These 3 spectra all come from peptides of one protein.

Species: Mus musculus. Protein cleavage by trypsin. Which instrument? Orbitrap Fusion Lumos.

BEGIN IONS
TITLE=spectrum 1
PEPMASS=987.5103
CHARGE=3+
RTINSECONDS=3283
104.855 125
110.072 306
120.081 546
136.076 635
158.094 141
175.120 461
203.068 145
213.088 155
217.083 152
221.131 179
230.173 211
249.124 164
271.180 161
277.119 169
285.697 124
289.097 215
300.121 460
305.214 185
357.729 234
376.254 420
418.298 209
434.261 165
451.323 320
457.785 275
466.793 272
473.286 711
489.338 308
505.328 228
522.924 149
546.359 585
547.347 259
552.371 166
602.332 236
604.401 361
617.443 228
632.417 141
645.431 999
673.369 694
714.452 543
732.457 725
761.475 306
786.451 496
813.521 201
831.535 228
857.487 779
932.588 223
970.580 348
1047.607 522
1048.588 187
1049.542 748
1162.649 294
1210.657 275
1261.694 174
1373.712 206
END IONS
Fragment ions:
| m/z | ion |
|---|---|
| 175.120 | y1 +R |
| 473.286 | y4 +GQL |
| 602.332 | y5 +E |
| 673.369 | y6 +A |
| 786.451 | y7 +L |
| 857.487 | y8 +A |
| 970.580 | y9 +L |
| 1373.712 | y12 +DC[Carbamidomethyl]Q |
| 376.254 | b1 +[TMTpro]-A |
| 489.338 | b2 +L |
| 546.359 | b3 +G |
| 645.431 | b4 +V |
| 732.457 | b5 +S |
| 831.535 | b6 +V |
| 932.588 | b7 +T |
| 1047.607 | b8 +D |
| 1210.657 | b9 +Y |
| 158.094 | y1-NH3 |
| 271.180 | y2-NH3 |
| 714.452 | b5-H2O |
| 813.521 | b6-H2O |
| 217.083 | TD internal |
| 221.131 | TF-CO internal |
| 249.124 | TF internal |
| 277.119 | FE internal |
| 289.097 | C[Carbamidomethyl]Q internal |
| 120.081 | imm. F |
| 136.076 | imm. Y |
| 305.214 | whole tag |
Possible identities:
  [TMTpro]-ALGVSVTDYTFEDC[Carbamidomethyl]QLALAEGQLR	high

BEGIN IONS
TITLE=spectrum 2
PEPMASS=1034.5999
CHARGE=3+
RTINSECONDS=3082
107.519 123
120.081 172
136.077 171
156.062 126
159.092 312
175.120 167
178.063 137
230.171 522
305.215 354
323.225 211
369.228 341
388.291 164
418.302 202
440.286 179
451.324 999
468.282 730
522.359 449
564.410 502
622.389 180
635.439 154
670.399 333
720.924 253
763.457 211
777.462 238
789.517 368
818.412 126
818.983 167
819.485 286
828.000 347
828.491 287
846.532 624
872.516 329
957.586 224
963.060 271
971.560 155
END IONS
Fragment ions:
| m/z | ion |
|---|---|
| 451.324 | y1 +K[TMTpro] |
| 564.410 | y2 +L |
| 635.439 | y3 +A |
| 789.517 | y5 +PG |
| 846.532 | y6 +G |
| 468.282 | b1 +[TMTpro]-Y |
| 670.399 | b6²⁺ |
| 720.924 | b7²⁺ +T |
| 777.462 | b8²⁺ +I |
| 828.000 | b9²⁺ +T |
| 971.560 | b11²⁺ +WT |
| 957.586 | y7-NH3 |
| 818.983 | b9-H2O²⁺ |
| 819.485 | b9-NH3²⁺ |
| 963.060 | b11-NH3²⁺ |
| 440.286 | a1 |
| 872.516 | PNK[TMTpro]LD internal |
| 136.077 | imm. Y |
| 159.092 | imm. W |
| 305.215 | whole tag |
Possible identities:
  [TMTpro]-YPNK[TMTpro]LDTITWTWQGPGALK[TMTpro]	high

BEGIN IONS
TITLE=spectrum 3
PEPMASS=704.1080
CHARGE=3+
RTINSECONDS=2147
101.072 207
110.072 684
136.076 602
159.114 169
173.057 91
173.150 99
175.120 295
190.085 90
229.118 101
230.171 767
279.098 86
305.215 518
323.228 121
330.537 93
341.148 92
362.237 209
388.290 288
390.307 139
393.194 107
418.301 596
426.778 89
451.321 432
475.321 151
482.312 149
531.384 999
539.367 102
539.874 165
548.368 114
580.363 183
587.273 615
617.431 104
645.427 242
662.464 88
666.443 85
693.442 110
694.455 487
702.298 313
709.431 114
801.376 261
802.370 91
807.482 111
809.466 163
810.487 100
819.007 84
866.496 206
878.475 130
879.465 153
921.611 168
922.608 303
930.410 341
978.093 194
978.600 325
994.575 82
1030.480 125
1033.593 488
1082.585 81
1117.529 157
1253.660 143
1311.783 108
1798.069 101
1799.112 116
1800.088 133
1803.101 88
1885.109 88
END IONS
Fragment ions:
| m/z | ion |
|---|---|
| 451.321 | y1 +K[TMTpro] |
| 580.363 | y2 +E |
| 693.442 | y3 +L |
| 807.482 | y4 +N |
| 1033.593 | y6 +PE |
| 362.237 | b1 +[TMTpro]-G |
| 475.321 | b2 +L |
| 645.427 | b4 +GL |
| 539.367 | b5²⁺ +K[TMTpro] |
| 709.431 | b8²⁺ +PEN |
| 617.431 | a4 |
| 305.215 | whole tag |
Possible identities:
  [TMTpro]-GLGLK[TMTpro]PENLEK[TMTpro]	high

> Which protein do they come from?
Lysophosphatidylcholine acyltransferase 1 (Lpcat1, Q3TFD2).

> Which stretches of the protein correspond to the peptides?
YPNKLDTITWTWQGPGALK (238-256), ALGVSVTDYTFEDCQLALAEGQLR (301-324), GLGLKPENLEK (340-350).

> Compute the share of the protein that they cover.
54/534 residues (10%).